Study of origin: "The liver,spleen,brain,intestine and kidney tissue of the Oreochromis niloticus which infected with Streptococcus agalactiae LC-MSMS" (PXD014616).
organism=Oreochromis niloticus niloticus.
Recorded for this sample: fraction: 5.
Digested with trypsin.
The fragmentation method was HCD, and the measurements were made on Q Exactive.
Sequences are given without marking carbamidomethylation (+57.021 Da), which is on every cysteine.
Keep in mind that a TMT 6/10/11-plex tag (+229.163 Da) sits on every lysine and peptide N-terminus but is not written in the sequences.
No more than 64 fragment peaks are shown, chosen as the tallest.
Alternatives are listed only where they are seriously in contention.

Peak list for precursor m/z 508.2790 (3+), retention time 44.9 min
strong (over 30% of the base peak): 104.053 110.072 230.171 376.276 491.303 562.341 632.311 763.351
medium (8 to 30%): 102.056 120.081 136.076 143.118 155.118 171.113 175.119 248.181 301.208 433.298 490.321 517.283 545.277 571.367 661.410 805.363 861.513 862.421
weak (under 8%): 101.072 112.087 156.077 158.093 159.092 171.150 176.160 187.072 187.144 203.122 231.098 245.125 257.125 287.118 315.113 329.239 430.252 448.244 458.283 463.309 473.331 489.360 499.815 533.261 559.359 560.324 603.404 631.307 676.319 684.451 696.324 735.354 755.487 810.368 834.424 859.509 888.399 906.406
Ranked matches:
* ATDDMVVADK (99%)
Bond coverage: 8 of 9 | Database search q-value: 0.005 | Source protein: Proteasome subunit beta (PSMB10, I3K0G8) | Residues: 75-84 | Protein's organism: Oreochromis niloticus
Fragment ions: imm. M at 104.05, internal VA-CO at 143.12, internal VA at 171.11, internal AD at 187.07, tag ion at 230.17, b1 at 301.21, y1 at 376.28, y2 at 491.30, b3 at 517.28, y3 at 562.34, b4 at 632.31, y4 at 661.41, a5 at 735.35, b5 at 763.35, a6 at 834.42, b6 at 862.42